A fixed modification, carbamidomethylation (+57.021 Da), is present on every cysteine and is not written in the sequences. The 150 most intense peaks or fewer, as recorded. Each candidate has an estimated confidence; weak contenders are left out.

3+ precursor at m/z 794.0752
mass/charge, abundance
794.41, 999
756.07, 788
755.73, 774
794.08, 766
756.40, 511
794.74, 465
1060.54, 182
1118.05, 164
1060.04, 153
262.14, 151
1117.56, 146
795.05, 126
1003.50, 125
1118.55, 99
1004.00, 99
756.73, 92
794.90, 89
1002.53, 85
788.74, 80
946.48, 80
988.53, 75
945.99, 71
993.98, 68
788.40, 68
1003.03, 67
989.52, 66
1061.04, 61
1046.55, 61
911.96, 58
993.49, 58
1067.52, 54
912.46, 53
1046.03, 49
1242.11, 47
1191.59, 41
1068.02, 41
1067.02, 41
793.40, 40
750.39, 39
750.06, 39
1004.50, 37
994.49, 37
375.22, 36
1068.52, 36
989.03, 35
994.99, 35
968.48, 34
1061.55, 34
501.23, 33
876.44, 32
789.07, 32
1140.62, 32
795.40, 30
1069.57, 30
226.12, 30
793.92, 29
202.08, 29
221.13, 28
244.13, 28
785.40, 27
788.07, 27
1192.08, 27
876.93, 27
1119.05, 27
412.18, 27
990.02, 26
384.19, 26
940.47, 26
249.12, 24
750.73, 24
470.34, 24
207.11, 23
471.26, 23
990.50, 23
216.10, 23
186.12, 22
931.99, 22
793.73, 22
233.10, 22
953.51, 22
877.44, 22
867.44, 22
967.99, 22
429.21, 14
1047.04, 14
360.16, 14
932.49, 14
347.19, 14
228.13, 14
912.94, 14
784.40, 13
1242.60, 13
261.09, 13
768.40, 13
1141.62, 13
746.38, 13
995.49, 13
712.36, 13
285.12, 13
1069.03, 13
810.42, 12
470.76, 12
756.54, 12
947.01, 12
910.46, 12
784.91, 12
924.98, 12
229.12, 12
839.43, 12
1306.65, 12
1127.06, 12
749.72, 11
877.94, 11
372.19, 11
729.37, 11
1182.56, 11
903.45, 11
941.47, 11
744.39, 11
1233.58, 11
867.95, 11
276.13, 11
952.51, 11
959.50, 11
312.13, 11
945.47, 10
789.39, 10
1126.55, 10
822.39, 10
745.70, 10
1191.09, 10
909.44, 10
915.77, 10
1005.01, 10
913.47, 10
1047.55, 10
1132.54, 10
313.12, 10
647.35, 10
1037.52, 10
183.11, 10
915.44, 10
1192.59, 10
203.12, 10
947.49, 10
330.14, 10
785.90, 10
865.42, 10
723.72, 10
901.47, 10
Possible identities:
  DPFVFRPERFLTNNNSAIDK	highly likely, 90%
Modified residues: none
Explained intensity: 68%
Backbone bonds with an ion: 8 of 19
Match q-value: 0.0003
Precursor neutral mass: 2379.204 Da
What each peak is:
* 244.13 = y2-H2O
* 262.14 = y2
* 312.13 = TNN-H2O internal
* 330.14 = TNN internal
* 360.16 = b3
* 372.19 = y7-H2O(2+)
* 375.22 = y3
* 429.21 = y8-H2O(2+)
* 647.35 = y6
* 744.39 = b6-H2O
* 755.73 = y19(3+)
* 756.07 = y19(3+) 13C
* 756.40 = y19(3+) 13C2
* 756.73 = y19(3+) 13C3
* 788.07 = parent-H2O(3+)
* 788.40 = parent-NH3(3+)
* 788.74 = parent-NH3(3+) 13C
* 789.07 = parent-NH3(3+) 13C2
* 794.08 = parent(3+)
* 794.41 = parent(3+) 13C
* 794.74 = parent(3+) 13C2
* 810.42 = b13(2+)
* 867.44 = b14(2+)
* 867.95 = b14(2+) 13C
* 952.51 = y16-H2O(2+)
* 967.99 = b16(2+)
* 968.48 = b16(2+) 13C
* 1002.53 = y17-NH3(2+)
* 1003.03 = y17-NH3(2+) 13C
* 1003.50 = b17(2+)
* 1004.00 = b17(2+) 13C
* 1060.04 = b18(2+)
* 1060.54 = b18(2+) 13C
* 1117.56 = b19(2+)
* 1118.05 = b19(2+) 13C
* 1118.55 = b19(2+) 13C2
* 1119.05 = b19(2+) 13C3

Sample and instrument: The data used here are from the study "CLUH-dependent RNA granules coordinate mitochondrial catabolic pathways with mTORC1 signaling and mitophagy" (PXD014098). Sample origin: Mus musculus. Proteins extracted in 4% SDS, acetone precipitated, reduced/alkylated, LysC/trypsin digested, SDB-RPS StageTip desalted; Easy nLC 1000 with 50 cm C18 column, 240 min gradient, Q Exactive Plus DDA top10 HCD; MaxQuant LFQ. Experimental condition: material: primary hepatocytes; genotype: liver-specific Cluh knockout. The sample was digested using trypsin. Frag. method: HCD.